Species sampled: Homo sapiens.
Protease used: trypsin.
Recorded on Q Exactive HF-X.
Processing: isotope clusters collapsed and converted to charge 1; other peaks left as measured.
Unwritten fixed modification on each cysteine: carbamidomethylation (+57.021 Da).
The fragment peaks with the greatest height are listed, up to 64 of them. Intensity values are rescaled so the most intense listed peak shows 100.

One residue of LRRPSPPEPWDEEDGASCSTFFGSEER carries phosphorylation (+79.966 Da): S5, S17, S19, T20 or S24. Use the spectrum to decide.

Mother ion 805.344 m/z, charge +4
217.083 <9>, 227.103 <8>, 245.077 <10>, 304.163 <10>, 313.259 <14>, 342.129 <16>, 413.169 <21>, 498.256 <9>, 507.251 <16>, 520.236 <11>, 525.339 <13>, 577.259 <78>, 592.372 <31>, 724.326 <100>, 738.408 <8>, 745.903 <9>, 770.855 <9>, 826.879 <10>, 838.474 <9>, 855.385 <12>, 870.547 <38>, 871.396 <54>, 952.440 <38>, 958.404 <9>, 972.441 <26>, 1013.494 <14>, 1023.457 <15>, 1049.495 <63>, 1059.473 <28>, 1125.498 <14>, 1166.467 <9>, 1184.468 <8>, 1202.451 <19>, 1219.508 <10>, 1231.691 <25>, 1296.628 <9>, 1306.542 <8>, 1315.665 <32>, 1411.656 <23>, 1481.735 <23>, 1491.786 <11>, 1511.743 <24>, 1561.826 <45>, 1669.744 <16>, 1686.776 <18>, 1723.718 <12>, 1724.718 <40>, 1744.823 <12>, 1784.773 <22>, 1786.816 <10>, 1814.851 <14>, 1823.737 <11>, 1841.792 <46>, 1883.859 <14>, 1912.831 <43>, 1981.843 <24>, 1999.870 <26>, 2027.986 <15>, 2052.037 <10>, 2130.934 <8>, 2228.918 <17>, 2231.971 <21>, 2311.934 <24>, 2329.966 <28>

b11 at 1411.656, b15 at 1841.792 and b16 at 1912.831 can be matched with the modification on S5, but not with it on S17. The modification must be on S5, not on S19, to fit y9 at 1059.473, b15 at 1841.792 and b16 at 1912.831. The site that agrees with y9 at 1059.473, b15 at 1841.792 and b16 at 1912.831 is S5 and not T20. It is on S5, making the peptide LRRPS(ph)PPEPWDEEDGASCSTFFGSEER.

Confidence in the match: almost certain
Peak annotations: y2 +ER = 304.163 | y4 +SE = 520.236 | y5 +G = 577.259 | y6 +F = 724.326 | y7 +F = 871.396 | y8 +T = 972.441 | y9 +S = 1059.473 | y10 +C = 1219.508 | y11 +S = 1306.542 | b8 = 1013.494 | b8++ = 507.251 | b10 +PW = 1296.628 | b11 +D = 1411.656 | b12++ +E = 770.855 | b13 +E = 1669.744 | b14 +D = 1784.773 | b15 +G = 1841.792 | b16 +A = 1912.831 | b17 +S = 1999.870 | b5-H3PO4 = 592.372 | b14-H3PO4 = 1686.776 | b16-H3PO4 = 1814.851 | b17-H2O = 1981.843 | b19-H2O = 2228.918 | b20-H2O = 2329.966 | b20-H3PO4++ = 1125.498 | internal SE = 217.083 | internal PE = 227.103 | internal DE = 245.077